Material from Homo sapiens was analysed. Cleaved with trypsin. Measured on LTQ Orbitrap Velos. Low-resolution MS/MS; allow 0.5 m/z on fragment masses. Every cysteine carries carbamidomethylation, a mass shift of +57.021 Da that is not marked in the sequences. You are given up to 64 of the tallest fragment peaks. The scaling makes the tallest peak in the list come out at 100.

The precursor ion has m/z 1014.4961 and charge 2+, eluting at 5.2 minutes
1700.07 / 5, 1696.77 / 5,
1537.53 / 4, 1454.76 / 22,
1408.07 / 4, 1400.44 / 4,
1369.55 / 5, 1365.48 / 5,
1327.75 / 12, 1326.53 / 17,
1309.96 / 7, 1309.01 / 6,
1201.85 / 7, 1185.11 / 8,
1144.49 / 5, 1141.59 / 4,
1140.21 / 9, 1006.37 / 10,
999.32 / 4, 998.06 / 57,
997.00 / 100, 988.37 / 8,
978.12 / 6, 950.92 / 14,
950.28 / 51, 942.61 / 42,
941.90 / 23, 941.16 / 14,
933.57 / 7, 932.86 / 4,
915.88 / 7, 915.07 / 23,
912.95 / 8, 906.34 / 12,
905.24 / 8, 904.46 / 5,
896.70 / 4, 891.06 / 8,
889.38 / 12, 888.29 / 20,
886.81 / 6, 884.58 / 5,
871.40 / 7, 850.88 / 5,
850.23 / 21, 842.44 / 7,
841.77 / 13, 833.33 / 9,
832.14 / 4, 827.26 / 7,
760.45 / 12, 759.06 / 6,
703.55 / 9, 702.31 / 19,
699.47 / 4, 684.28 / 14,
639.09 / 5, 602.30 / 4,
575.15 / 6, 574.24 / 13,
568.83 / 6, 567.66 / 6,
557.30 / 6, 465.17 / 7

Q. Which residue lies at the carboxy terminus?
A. K = lysine.

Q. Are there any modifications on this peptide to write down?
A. Modifications to report: none.

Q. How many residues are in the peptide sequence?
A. The peptide has 20 residues.

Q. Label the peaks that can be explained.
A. 574.24 y5, 702.31 y7, 888.29 y9, 1144.49 y11, 850.23 y17^2, 915.07 y18^2, 950.28 y19^2, 827.26 b8, 1326.53 b13, 1454.76 b15, 1696.77 b17, 684.28 y7-H2O, 871.40 y9-NH3, 999.32 y10-NH3, 1365.48 b14-H2O, 1006.37 prec-NH3^2, 575.15 y5 13C, 889.38 y9 13C

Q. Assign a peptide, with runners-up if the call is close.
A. KAEGAQNQGQKGEGAQNQGK
Assignment confidence: fairly confident

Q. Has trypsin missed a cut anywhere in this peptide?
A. No cut occurred after K1 and K11, so the count is 2.

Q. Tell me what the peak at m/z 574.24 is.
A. The peak at m/z 574.24 belongs to y5, i.e. the last 5 residues (QNQGK), charge 1+.

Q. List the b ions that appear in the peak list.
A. b8, b13, b15 and b17.

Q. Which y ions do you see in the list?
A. y5, y7, y9, y11, y17, y18 and y19.